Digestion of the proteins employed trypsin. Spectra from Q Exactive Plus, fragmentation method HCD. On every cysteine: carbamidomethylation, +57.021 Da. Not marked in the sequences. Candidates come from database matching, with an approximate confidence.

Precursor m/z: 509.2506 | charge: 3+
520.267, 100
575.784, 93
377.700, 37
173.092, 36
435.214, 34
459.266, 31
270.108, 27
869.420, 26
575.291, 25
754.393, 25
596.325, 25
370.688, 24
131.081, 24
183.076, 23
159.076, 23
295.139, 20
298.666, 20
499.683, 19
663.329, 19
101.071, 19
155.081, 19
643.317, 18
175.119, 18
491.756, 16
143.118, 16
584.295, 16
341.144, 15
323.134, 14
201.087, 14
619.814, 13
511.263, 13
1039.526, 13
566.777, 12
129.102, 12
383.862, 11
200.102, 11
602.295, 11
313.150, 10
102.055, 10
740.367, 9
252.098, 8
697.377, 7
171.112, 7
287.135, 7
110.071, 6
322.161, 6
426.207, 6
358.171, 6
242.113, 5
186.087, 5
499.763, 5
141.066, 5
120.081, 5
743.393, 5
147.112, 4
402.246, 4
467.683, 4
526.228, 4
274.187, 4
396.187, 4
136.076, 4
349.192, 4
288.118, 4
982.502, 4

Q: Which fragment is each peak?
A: 175.119 [y1 +R]; 274.187 [y2 +V]; 402.246 [y3 +Q]; 459.266 [y4 +G]; 596.325 [y5 +H]; 298.666 [y5^2]; 697.377 [y6 +T]; 349.192 [y6^2]; 754.393 [y7 +G]; 377.700 [y7^2]; 869.420 [y8 +D]; 435.214 [y8^2]; 982.502 [y9 +L]; 491.756 [y9^2]; 1039.526 [y10 +G]; 520.267 [y10^2]; 584.295 [y11^2 +Q]; 619.814 [y12^2 +A]; 663.329 [y13^2 +S]; 201.087 [b2 +EA]; 288.118 [b3 +S]; 426.207 [y8-H2O^2]; 511.263 [y10-H2O^2]; 575.291 [y11-H2O^2]; 575.784 [y11-NH3^2]; 183.076 [b2-H2O]; 270.108 [b3-H2O]; 341.144 [b4-H2O]; 526.228 [b6-H2O]; 102.055 [a1]; 173.092 [a2]; 131.081 [internal AS-CO]; 141.066 [internal AS-H2O]; 143.118 [internal GL-CO]; 159.076 [internal AS]; 171.112 [internal GL]; 186.087 [internal QG]; 200.102 [internal AQ]; 287.135 [internal SAQ]; 358.171 [internal ASAQ]; 101.071 [imm(Q)]; 110.071 [imm(H)]

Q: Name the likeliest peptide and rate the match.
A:
1. EASAQGLDGTHGQVR	99%

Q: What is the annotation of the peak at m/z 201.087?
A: At m/z 201.087 the ion is b2, which denotes the first 2 residues (EA), charge 1+.

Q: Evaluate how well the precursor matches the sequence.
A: Against the calculated m/z of 509.2500, the error is +1.2 ppm.

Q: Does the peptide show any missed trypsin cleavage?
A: No missed cleavages.

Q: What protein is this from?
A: Rhodanese domain-containing protein (Mp_4g02090, A0AAF6B5E6), residues 15 to 29 (shared; other genes: 1).